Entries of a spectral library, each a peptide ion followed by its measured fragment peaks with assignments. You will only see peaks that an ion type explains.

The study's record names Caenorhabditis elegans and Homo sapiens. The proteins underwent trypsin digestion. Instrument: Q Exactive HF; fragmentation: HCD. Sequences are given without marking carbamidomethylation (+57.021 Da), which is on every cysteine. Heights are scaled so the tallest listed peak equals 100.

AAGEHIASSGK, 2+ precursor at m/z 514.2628
84.081	46	imm(K-NH3)
86.097	11	imm(L/I)
102.055	14	imm(E)
110.072	51	imm(H)
115.087	68	a2
129.103	100	y1-H2O
130.086	44	y1-NH3
143.082	56	b2
147.113	71	y1
186.124	19	y2-H2O
187.071	15	internal GE
200.103	30	b3
204.135	39	y2
251.149	14	internal HI
291.165	21	y3
324.129	24	internal GEH
350.193	67	y7++
378.197	24	y4
438.211	15	a5
443.226	55	y9++
449.235	69	y5
466.204	39	b5
478.743	64	y10++
551.291	18	a6
562.319	37	y6
579.288	20	b6
650.325	11	b7
699.380	40	y7
885.438	21	y9
Match probability: 0.99

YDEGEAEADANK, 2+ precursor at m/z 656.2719
102.055	11	imm(E)
129.102	45	y1-H2O
130.087	10	y1-NH3
136.076	100	imm(Y)
147.113	28	y1
159.077	11	internal EG-CO
187.072	15	internal EG
201.088	12	internal EA
245.076	10	internal DE
251.103	32	a2
261.156	12	y2
279.098	38	b2
332.193	15	y3
447.220	12	y4
518.257	15	y5
647.307	13	y6
718.337	22	y7
904.403	18	y9
1033.444	10	y10
1148.471	8	y11
Match probability: 0.99

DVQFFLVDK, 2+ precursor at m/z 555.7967
84.045	12	imm(Q-NH3)
84.081	13	imm(K-NH3)
86.097	95	imm(L/I)
88.040	7	a1
101.071	25	imm(Q)
120.081	37	imm(F)
129.103	18	y1-H2O
130.086	14	y1-NH3
147.113	26	y1
187.108	100	a2
215.103	17	b2
262.140	24	y2
295.144	11	internal FF
361.208	16	y3
408.229	8	internal FFL
423.205	7	internal QFF
439.742	9	y7-H2O++
474.291	10	y4
621.363	10	y5
768.432	9	y6
Match probability: 0.99